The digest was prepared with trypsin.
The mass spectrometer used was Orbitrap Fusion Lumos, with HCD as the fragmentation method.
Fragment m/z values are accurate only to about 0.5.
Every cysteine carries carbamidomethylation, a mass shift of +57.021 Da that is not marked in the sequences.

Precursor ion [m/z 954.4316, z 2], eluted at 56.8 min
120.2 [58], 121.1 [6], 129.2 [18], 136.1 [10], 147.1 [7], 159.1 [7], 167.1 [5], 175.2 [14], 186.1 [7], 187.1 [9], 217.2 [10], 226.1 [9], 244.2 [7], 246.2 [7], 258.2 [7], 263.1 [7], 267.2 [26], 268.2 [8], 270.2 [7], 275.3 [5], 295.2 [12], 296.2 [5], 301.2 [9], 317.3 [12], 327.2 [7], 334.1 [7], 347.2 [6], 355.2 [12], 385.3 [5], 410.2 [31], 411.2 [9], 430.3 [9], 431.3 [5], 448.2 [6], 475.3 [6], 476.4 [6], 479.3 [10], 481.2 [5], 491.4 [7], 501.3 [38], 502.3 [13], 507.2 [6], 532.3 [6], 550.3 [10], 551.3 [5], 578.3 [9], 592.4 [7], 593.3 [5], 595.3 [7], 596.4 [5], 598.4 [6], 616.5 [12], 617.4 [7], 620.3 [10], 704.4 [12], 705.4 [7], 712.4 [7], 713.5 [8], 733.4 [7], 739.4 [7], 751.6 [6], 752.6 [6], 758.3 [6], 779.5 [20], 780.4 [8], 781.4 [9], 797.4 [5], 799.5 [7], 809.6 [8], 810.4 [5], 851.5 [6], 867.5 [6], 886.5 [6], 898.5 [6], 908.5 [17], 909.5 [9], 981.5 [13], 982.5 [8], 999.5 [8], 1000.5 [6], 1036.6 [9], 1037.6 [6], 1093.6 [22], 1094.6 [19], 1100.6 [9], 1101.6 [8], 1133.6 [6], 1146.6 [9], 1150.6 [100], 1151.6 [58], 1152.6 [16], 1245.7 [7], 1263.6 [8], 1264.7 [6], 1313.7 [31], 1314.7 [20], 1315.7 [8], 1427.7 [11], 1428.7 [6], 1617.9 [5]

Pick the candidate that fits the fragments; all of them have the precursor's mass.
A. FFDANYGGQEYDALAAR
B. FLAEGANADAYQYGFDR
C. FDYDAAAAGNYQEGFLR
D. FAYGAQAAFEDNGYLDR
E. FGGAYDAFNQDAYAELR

A

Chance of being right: 99%
Identified fragments:
| m/z | ion |
|---|---|
| 1150.6 | y11 |
| 1151.6 | y11 isotope |
| 501.3 | y5 |
| 410.2 | b3 |
| 1313.7 | y12 |
| 267.2 | a2 |
| 1093.6 | y10 |
| 1314.7 | y12 isotope |
| 779.5 | y7 |
| 1094.6 | y10 isotope |
| 908.5 | y8 |
| 175.2 | y1 |
| 502.3 | y5 isotope |
| 317.3 | y3 |
| 616.5 | y6 |
| 295.2 | b2 |
| 1427.7 | y13 |
| 136.1 | immonium Y |
| 411.2 | b3 isotope |
| 1036.6 | y9 |
| 578.3 | b5-NH3 |
| 430.3 | y4 |
| 909.5 | y8 isotope |
| 780.4 | y7 isotope |
| 246.2 | y2 |
| 595.3 | b5 |
| 1428.7 | y13 isotope |
| 1037.6 | y9 isotope |
| 598.4 | y6-H2O |
| 758.3 | b6 |
| 1000.5 | b9 |
| 1133.6 | y11-NH3 |
| 797.4 | b7-H2O |
| 481.2 | b4 |